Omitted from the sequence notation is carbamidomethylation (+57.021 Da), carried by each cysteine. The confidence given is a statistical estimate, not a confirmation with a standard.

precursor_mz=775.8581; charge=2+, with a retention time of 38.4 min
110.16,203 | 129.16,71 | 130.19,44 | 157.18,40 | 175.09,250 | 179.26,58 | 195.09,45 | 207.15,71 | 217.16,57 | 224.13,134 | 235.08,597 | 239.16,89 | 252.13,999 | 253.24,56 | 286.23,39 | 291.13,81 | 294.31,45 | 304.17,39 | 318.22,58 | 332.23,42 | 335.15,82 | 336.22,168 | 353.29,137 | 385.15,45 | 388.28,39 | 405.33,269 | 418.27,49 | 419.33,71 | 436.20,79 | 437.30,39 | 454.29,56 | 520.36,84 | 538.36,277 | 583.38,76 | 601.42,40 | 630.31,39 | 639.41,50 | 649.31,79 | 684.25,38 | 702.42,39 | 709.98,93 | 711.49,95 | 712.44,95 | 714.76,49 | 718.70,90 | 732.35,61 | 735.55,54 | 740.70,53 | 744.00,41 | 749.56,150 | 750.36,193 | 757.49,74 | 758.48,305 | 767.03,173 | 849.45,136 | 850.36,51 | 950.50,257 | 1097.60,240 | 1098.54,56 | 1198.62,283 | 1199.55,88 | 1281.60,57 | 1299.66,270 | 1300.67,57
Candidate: NHTTFTVTEDTER [near certain]
PTMs: none | Molecular formula: C64H99N19O26 | Monoisotopic mass: 1549.7009 Da | Cleavages seen: 11 of 12 | Protein: Uncharacterized protein (SPN3US_0119, G5DEL2) | Taxon: Salmonella phage | Order not shown by the fragments: N1-H2
Peak identities: 252.13 = b(2); 235.08 = b(2)-NH3; 1198.62 = y(10); 1299.66 = y(11); 405.33 = y(3); 950.50 = y(8); 175.09 = y(1); 1097.60 = y(9); 110.16 = H immonium; 750.36 = y(6); 767.03 = parent-H2O++; 336.22 = b(3)-NH3; 353.29 = b(3); 849.45 = y(7); 224.13 = a(2); 709.98 = y(12)-H2O++; 1199.55 = y(10) isotope; 520.36 = y(4); 335.15 = b(3)-H2O; 436.20 = b(4)-H2O; 649.31 = y(5); 583.38 = b(5)-H2O; 732.35 = y(6)-H2O; 1300.67 = y(11) isotope; 1281.60 = y(11)-H2O; 1098.54 = y(9) isotope; 454.29 = b(4); 850.36 = y(7) isotope; 157.18 = y(1)-H2O; 601.42 = b(5); 286.23 = y(2)-H2O; 388.28 = y(3)-NH3; 304.17 = y(2); 702.42 = b(6)

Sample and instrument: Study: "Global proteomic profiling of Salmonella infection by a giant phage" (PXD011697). The material is from Salmonella phage SPN3US. The protease used was trypsin. Measured on Orbitrap Fusion Lumos. Fragment tolerance: 0.5 m/z.